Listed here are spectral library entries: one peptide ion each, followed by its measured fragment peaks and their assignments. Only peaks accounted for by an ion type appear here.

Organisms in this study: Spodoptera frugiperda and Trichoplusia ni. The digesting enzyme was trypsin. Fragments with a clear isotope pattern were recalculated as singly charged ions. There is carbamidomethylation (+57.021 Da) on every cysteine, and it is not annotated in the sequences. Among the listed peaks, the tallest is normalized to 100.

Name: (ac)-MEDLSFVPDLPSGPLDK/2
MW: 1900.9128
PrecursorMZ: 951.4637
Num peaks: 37
120.081 7 Imm-F
130.086 5 y1-NH3+
146.063 16 a1+
147.113 9 y1+
174.058 44 b1+
183.113 5 int LS-H2O
201.123 6 int LS
213.087 9 int PD
217.081 5 int ED-CO
227.066 16 int ED-H2O
235.107 5 int SF
245.077 82 int ED
262.139 9 y2+
303.100 33 b2+
312.157 5 int VPD
326.170 14 int PDL
357.213 6 y3-H2O+
383.192 8 int GPLD
418.127 98 b3+
472.277 21 y4+
503.216 13 a4+
529.299 24 y5+
531.211 31 b4+
567.277 28 int PDLPSG
600.233 71 b5-H2O+
616.326 9 y6+
618.242 14 b5+
695.372 9 y7-H2O+
713.382 87 y7+
747.299 8 b6-H2O+
826.466 39 y8+
941.494 5 y9+
1020.536 7 y10-H2O+
1038.546 100 y10+
1137.614 19 y11+
1284.681 6 y12+
1371.717 7 y13+
Confidence: high, 99%

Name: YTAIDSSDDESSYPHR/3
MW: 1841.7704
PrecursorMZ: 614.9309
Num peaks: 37
136.076 100 Imm-Y
145.097 8 int TA-CO
157.061 4 int SS-H2O
157.133 38 int AI-CO
173.092 9 int TA
175.071 9 int SS
175.119 43 y1+
185.056 5 int DS-H2O
185.128 14 int AI
201.123 32 int ID-CO
203.066 12 int DS
205.119 5 y3++
229.118 78 int ID
235.119 6 int PH
237.123 44 a2+
245.076 5 int DE
247.107 44 b2-H2O+
265.118 18 b2+
300.156 9 int AID
312.177 10 y2+
318.093 5 int SDD
318.144 29 b3-H2O+
336.155 6 b3+
392.204 9 y3-NH3+
405.125 5 int DSSD
409.230 72 y3+
572.295 17 y4+
659.325 23 y5+
746.357 39 y6+
857.386 7 y7-H2O+
875.399 18 y7+
990.425 17 y8+
1105.452 14 y9+
1192.484 15 y10+
1279.517 16 y11+
1376.531 6 y12-H2O+
1394.543 21 y12+
Confidence: high, 99%

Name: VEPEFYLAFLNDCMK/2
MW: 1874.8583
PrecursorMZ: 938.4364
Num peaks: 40
120.081 20 Imm-F
129.102 11 y1-H2O+
130.086 7 y1-NH3+
133.043 4 Imm-C(cam)
136.076 16 Imm-Y
147.113 14 y1+
199.108 41 int EP-CO
201.123 33 a2+
209.092 3 int EP-H2O
227.103 100 int EP
229.118 19 b2+
230.077 3 int ND
249.160 3 int YL-CO
276.065 3 int DC
277.119 6 int EF
277.154 3 int YL
278.153 6 y2+
283.144 10 int FY-CO
311.139 10 int FY
332.196 4 int LAF
343.161 4 int LND
374.171 62 int PEF
390.107 6 int NDC
422.170 3 int EFY-H2O
424.222 5 int FYL
438.184 23 y3+
440.178 5 int EFY
490.229 5 int FLND
495.259 5 int FYLA
537.234 17 int PEFY
553.209 15 y4+
650.229 4 y5-NH3+
667.253 34 y5+
721.350 4 int PEFYLA
780.336 32 y6+
927.406 44 y7+
998.441 56 y8+
1111.525 36 y9+
1274.593 27 y10+
1421.655 19 y11+
Confidence: high, 99%

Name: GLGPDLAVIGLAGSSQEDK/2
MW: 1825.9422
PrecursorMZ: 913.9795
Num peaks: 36
129.102 15 y1-H2O+
143.118 13 a2+
147.113 12 y1+
171.113 9 b2+
185.128 8 int LA
213.087 20 int PD
228.134 9 b3+
262.138 13 y2+
270.108 44 int GPD
326.171 14 int PDL
341.218 8 int AVIG
373.172 9 y3-H2O+
383.192 15 int LGPD
391.183 8 y3+
397.208 16 int PDLA
422.203 30 b5-H2O+
440.213 11 b5+
496.277 10 int PDLAV
519.242 10 y4+
525.303 19 a6+
535.288 20 b6-H2O+
553.299 15 b6+
596.340 11 a7+
606.270 15 y5+
624.334 10 b7+
693.304 14 y6+
705.393 14 b8-H2O+
723.406 11 b8+
750.326 49 y7+
821.362 47 y8+
934.446 18 y9+
973.452 8 y10-H2O+
991.469 100 y10+
1104.553 74 y11+
1203.625 43 y12+
1274.657 37 y13+
Confidence: high, 99%

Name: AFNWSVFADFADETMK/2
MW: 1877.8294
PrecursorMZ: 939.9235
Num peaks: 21
120.081 100 Imm-F
129.102 35 y1-H2O+
130.087 22 y1-NH3+
147.113 36 y1+
159.092 34 Imm-W
191.118 62 a2+
219.113 63 b2+
278.152 15 y2+
333.156 52 b3+
334.137 20 int FAD
379.199 26 y3+
490.236 28 y4-H2O+
508.245 32 y4+
623.271 24 y5+
694.299 26 y6+
841.376 29 y7+
956.401 24 y8+
1027.435 41 y9+
1174.511 42 y10+
1273.566 18 y11+
1360.606 40 y12+
Confidence: high, 99%

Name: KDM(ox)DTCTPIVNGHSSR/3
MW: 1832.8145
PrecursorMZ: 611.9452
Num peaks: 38
110.072 19 Imm-H
133.043 13 Imm-C(cam)
175.119 15 y1+
183.149 41 int PI-CO
195.088 5 int GH
211.144 16 int PI
226.119 4 b2-H2O+
243.625 9 y4++
262.086 3 int TC
262.151 6 y2+
263.070 7 int DM(ox)
309.130 4 int NGH
349.183 20 y3+
442.190 4 b4-CH4SO+
479.145 4 int DM(ox)DT
486.244 13 y4+
506.193 7 b4+
526.236 3 y5-NH3+
543.264 47 y5+
579.244 5 a5+
589.227 13 b5-H2O+
607.239 25 b5+
639.295 3 y6-H2O+
640.284 19 y6-NH3+
657.307 99 y6+
703.272 4 b6-CH4SO+
739.351 17 y7-NH3+
756.375 100 y7+
804.317 11 b7-CH4SO+
850.305 26 b7-H2O+
868.315 47 b7+
869.461 20 y8+
947.360 3 b8-H2O+
949.489 13 y9-NH3+
966.512 67 y9+
1014.457 6 b9-CH4SO+
1067.560 5 y10+
1078.453 10 b9+
Confidence: high, 99%